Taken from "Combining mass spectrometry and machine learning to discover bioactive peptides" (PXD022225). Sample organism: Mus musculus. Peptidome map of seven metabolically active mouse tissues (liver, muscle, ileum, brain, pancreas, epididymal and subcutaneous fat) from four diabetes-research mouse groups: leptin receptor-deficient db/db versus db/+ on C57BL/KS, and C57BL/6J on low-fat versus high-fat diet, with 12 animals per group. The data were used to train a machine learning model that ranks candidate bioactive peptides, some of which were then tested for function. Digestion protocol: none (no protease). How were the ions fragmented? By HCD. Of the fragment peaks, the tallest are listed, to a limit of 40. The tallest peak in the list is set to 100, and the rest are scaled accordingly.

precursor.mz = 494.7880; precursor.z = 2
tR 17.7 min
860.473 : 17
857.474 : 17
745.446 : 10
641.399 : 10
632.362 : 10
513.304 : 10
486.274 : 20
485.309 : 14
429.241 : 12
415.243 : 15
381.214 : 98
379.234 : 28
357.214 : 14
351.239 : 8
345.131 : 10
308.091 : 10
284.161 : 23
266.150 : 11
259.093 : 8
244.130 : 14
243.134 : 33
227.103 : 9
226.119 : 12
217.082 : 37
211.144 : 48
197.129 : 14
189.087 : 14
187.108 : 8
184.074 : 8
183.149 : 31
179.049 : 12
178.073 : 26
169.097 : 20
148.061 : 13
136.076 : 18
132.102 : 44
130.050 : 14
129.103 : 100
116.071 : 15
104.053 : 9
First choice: KDIKGVSEI
Assignment confidence: 99%
Chemical formula: C43H77N11O15; Calculated monoisotopic mass: 987.5601 Da; Bond coverage: 6 of 8; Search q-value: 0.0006; Protein: Fatty acid-binding protein, liver (Fabp1, P12710); Protein's organism: Mus musculus; Measured neutral mass: 987.561 Da; Residues the ladder does not order: G5-V6, S7-E8
Annotation:
| m/z | ion |
|---|---|
| 132.10 | y1 |
| 226.12 | b2-18 |
| 227.10 | b2-17 |
| 243.13 | y2-18 |
| 244.13 | b2 |
| 357.21 | b3 |
| 429.24 | b8^2+ |
| 485.31 | b4 |
| 486.27 | prec-17^2+ |
| 632.36 | y6 |
| 641.40 | b6 |
| 745.45 | y7 |
| 857.47 | b8 |
| 860.47 | y8 |